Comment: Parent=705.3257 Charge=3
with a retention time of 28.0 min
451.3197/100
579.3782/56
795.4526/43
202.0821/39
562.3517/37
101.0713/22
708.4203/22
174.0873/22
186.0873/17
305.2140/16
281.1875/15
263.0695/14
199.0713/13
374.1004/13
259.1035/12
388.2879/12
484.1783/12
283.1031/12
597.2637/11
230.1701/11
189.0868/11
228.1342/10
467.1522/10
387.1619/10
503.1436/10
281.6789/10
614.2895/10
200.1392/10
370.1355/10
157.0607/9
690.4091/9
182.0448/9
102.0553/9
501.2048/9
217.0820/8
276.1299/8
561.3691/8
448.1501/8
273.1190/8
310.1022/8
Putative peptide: NSGQNLEEDM(ox)GQSEQK(tmtpro), probability 0.99
Mods: oxidation on M10 and a TMTpro tag on K16 | Chemical formula: C77[13C]7H137N23[15N]2O36S | Bond coverage: 9 of 15 | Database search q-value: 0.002 | Taxon: Homo sapiens
Annotation:
101.07  Q immonium
102.06  E immonium
174.09  a2
186.09  internal GQ
189.09  internal SE-CO
199.07  internal SE-H2O
200.14  internal NL-CO
202.08  b2
217.08  internal SE
228.13  internal NL
259.10  b3
263.07  internal DM(ox)
273.12  internal SGQ
281.68  y2-NH3²⁺
305.21  tag ion
370.14  b4-NH3
387.16  b4
448.15  internal DM(ox)GQ
451.32  y1
484.18  b5-NH3
501.20  b5
561.37  y2-H2O
562.35  y2-NH3
579.38  y2
597.26  b6-NH3
614.29  b6
690.41  y3-H2O
708.42  y3
795.45  y4

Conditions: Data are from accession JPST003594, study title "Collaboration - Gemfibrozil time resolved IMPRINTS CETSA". Sample: Homo sapiens. Sample conditions: strain: PC3; fraction: 12. Digestion of the proteins employed trypsin. Setup: Q Exactive, HCD.